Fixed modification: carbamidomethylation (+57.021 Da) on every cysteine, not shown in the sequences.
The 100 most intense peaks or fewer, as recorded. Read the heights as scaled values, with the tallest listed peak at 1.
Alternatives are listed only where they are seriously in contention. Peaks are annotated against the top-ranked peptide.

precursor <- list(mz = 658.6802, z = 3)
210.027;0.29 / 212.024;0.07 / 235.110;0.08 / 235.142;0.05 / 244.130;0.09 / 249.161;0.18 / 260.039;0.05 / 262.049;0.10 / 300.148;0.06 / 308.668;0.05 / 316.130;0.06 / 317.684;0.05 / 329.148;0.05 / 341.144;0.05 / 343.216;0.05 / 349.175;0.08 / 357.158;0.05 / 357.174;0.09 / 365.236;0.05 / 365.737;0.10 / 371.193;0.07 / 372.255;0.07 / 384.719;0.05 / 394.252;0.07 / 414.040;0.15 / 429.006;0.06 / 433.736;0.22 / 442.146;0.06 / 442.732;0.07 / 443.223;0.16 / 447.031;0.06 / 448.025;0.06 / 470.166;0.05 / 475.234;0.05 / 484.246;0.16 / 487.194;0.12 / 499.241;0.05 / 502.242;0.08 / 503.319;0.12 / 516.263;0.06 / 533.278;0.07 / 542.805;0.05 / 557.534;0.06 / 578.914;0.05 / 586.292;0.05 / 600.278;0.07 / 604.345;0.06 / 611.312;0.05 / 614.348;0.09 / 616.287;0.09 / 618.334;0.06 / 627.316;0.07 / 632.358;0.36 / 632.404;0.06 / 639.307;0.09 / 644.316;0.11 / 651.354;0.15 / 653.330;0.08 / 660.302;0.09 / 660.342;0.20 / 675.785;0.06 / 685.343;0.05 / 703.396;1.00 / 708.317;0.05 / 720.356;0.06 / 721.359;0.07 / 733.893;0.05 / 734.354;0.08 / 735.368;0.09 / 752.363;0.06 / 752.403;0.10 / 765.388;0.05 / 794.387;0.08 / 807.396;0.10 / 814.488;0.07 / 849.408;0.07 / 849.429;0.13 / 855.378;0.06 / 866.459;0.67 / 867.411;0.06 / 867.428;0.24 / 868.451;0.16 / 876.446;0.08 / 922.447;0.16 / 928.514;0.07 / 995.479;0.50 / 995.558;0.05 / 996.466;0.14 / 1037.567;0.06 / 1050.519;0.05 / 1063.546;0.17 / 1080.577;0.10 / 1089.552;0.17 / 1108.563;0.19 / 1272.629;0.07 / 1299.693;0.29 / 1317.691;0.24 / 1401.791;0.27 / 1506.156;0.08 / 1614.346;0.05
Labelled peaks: 503.32 = y5, 632.36 = y6, 703.40 = y7, 866.46 = y8, 433.74 = y8++, 639.31 = b5, 752.40 = b6, 867.43 = b7, 995.48 = b8, 1108.56 = b9, 614.35 = y6-H2O, 849.43 = y8-NH3, 1317.69 = y12-H2O, 735.37 = b6-NH3, 849.41 = b7-H2O, 627.32 = b10-H2O++, 357.17 = int LDQ
Top hit: FFKDTLDQLYAEGSLVK
How sure: 0.99
Next best: n/a
Monoisotopic mass: 1973.0146 Da
Error: +2.1 ppm
Explained intensity: 37%
Bonds covered: 8 of 16
From protein: Long-chain-fatty-acid--CoA ligase 2 (FAA2, P39518)
Observed mass: 1973.019 Da
Order not shown by the fragments: F1-T5, G13-K17

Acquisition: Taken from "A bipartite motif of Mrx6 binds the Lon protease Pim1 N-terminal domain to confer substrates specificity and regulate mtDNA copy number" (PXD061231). Derived from Saccharomyces cerevisiae. Sample details: material: mitochondria. Peptides were generated by digestion with trypsin. Source instrument: impact II. Fragment m/z values are singly charged equivalents where a charge could be assigned, and as recorded otherwise.